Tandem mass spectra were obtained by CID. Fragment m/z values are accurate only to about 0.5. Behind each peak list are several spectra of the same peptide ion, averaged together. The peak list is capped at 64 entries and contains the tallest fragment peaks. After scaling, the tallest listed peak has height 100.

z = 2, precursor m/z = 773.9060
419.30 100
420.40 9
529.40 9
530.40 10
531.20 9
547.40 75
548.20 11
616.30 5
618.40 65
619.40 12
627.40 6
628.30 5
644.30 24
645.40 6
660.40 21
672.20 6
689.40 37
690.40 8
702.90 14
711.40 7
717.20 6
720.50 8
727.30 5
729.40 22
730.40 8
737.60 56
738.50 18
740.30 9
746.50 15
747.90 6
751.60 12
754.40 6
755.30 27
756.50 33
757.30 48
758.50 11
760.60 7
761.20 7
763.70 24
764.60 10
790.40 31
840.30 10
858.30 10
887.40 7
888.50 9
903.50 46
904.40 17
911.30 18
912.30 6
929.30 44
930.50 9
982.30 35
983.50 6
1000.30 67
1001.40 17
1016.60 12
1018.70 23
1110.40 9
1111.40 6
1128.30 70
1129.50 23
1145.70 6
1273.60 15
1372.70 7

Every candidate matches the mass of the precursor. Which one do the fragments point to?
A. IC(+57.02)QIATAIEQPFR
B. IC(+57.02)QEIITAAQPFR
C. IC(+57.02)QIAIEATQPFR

IC(+57.02)QEIITAAQPFR, choice B.

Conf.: firm, 99%
Peak annotations: y3 419.30, y4 547.40, y5 618.40, y6 689.40, y7 790.40, y8 903.50, y9 1016.60, y10 1145.70, y11 1273.60, b5 644.30, b6 757.30, b7 858.30, b8 929.30, b9 1000.30, b12 1372.70, y4-H2O 529.40, y6-NH3 672.20, b5-NH3 627.40, b6-NH3 740.30, b7-H2O 840.30, a5 616.30, a6 729.40, y3 M+1 420.40, y5 M+1 619.40, b5 M+1 645.40, y6 M+1 690.40, y8 M+1 904.40, b9 M+1 1001.40